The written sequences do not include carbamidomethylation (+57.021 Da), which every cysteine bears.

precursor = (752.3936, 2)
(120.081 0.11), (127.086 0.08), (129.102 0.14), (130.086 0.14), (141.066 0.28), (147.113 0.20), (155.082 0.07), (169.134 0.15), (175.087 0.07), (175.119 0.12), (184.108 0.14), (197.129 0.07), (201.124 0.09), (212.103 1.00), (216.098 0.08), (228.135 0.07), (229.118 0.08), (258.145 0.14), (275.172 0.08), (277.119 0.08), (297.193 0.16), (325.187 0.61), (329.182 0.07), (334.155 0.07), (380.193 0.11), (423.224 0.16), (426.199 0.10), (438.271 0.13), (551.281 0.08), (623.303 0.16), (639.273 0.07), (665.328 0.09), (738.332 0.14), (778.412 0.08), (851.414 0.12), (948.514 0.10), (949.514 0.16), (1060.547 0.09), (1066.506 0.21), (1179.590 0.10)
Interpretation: (+43.01)-PALLSQIDAEFEK (firm, 99%)
Modified residues: carbamylation on the N-terminus
Elemental formula: C67H106N16O23
Precursor mass error: +7.3 ppm
Cleavages seen: 9 of 12
Protein match: Cytoskeleton-associated protein 5 (CKAP5, Q14008)
Protein positions: 799-811
Peak identities: imm. F at 120.08 | y1-H2O at 129.10 | y1-NH3 at 130.09 | b1 at 141.07 | y1 at 147.11 | a2 at 184.11 | internal LS at 201.12 | b2 at 212.10 | internal SQ at 216.10 | internal ID at 229.12 | y2-H2O at 258.15 | internal EF at 277.12 | a3 at 297.19 | b3 at 325.19 | internal LSQ at 329.18 | y3 at 423.22 | b4 at 438.27 | y5 at 623.30 | y6 at 738.33 | y7 at 851.41 | y9 at 1066.51 | y10 at 1179.59

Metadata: Derived from Homo sapiens. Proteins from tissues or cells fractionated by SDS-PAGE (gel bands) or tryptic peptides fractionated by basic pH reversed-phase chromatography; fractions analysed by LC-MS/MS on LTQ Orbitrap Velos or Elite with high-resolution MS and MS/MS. Experimental condition: clinical group: histologically normal; time: fetal; material: brain; extract: basic reversed-phase peptide fractionation; method: basic reversed-phase fractionation, LTQ Orbitrap Elite; fraction: 09. The proteins had been digested by trypsin. These are HCD spectra.